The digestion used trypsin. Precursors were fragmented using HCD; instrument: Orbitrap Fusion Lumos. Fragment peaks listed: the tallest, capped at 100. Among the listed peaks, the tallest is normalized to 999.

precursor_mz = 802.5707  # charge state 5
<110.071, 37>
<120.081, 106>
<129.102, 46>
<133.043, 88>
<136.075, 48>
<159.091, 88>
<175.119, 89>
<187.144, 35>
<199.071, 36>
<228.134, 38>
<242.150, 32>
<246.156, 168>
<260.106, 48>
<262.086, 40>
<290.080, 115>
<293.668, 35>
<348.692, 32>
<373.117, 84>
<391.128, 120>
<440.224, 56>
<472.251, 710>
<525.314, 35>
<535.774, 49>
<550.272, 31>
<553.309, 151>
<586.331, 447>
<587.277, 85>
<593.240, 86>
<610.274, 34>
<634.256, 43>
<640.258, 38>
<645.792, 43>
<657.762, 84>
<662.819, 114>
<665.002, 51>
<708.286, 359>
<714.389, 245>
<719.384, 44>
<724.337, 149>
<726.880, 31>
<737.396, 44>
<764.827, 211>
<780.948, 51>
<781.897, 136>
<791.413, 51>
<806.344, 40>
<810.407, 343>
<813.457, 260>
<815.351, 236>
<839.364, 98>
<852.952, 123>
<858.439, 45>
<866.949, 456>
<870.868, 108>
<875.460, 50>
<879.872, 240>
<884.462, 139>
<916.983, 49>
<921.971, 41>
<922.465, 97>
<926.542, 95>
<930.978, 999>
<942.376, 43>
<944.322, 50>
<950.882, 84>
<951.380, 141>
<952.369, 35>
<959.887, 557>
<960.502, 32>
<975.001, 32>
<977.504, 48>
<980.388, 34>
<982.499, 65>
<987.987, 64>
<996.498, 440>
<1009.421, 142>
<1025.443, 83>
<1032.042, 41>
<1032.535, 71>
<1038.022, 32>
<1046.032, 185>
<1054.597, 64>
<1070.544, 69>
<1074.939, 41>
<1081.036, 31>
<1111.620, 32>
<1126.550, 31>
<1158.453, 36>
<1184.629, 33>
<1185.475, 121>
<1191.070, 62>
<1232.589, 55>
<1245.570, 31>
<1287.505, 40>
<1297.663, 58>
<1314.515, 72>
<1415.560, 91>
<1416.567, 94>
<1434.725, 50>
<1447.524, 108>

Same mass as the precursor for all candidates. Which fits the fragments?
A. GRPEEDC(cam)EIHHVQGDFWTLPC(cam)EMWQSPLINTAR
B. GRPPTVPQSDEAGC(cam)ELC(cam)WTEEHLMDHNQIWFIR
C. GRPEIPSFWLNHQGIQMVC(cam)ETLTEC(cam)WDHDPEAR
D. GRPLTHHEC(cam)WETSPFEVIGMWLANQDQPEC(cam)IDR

C. How many b and y ions match? 3 for A, 1 for B, 34 for C and 2 for D.

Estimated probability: 0.99
Ions assigned: [(175.12, "y1"), (246.16, "y2"), (472.25, "y4"), (587.28, "y5"), (724.34, "y6"), (839.36, "y7"), (1025.44, "y8"), (1185.48, "y9"), (593.24, "y9 2+"), (1314.52, "y10"), (657.76, "y10 2+"), (1415.56, "y11"), (708.29, "y11 2+"), (764.83, "y12 2+"), (815.35, "y13 2+"), (879.87, "y14 2+"), (959.89, "y15 2+"), (640.26, "y15 3+"), (1009.42, "y16 2+"), (1074.94, "y17 2+"), (440.22, "b4"), (553.31, "b5"), (737.40, "b7"), (884.46, "b8"), (1070.54, "b9"), (535.77, "b9 2+"), (1297.66, "b11"), (1434.73, "b12"), (781.90, "b13 2+"), (810.41, "b14 2+"), (866.95, "b15 2+"), (930.98, "b16 2+"), (996.50, "b17 2+"), (1046.03, "b18 2+"), (806.34, "y13-H2O 2+"), (870.87, "y14-H2O 2+"), (950.88, "y15-H2O 2+"), (951.38, "y15-NH3 2+"), (719.38, "b7-H2O"), (858.44, "b15-NH3 2+"), (921.97, "b16-H2O 2+"), (922.47, "b16-NH3 2+"), (987.99, "b17-NH3 2+"), (1232.59, "b21-NH3 2+"), (525.31, "a5"), (228.13, "internal-LN"), (242.15, "internal-IQ"), (260.11, "internal-QM"), (262.09, "internal-C(cam)E-CO"), (290.08, "internal-C(cam)E"), (373.12, "internal-C(cam)ET-H2O"), (391.13, "internal-C(cam)ET"), (110.07, "immonium H"), (120.08, "immonium F"), (133.04, "immonium C(cam)"), (159.09, "immonium W"), (1416.57, "y11 isotope")]